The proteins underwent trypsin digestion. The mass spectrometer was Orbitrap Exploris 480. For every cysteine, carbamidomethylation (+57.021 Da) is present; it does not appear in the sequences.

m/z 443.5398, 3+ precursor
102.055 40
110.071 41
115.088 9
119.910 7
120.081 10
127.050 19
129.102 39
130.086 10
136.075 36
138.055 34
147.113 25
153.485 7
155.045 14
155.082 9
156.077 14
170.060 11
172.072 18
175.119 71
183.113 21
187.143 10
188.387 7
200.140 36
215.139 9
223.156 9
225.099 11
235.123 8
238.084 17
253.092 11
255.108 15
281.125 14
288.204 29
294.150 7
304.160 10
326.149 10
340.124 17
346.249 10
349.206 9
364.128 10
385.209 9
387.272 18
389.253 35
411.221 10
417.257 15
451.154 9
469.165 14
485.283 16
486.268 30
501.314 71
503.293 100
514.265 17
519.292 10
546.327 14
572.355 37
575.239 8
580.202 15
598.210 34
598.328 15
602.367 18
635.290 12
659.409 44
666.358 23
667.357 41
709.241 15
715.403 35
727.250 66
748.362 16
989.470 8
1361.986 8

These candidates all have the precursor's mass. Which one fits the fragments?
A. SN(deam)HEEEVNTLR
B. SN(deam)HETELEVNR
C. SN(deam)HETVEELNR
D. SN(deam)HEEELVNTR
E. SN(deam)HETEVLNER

Pick A, SN(deam)HEEEVNTLR.

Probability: 95%
Marked peaks: 102.055 is immonium E, 110.071 is immonium H, 175.119 is y1, 288.204 is y2, 340.124 is b3, 364.128 is b6^2, 389.253 is y3, 451.154 is b4-H2O, 469.165 is b4, 485.283 is y4-H2O, 486.268 is y4-NH3, 503.293 is y4, 580.202 is b5-H2O, 598.210 is b5, 602.367 is y5, 709.241 is b6-H2O, 727.250 is b6, 989.470 is y8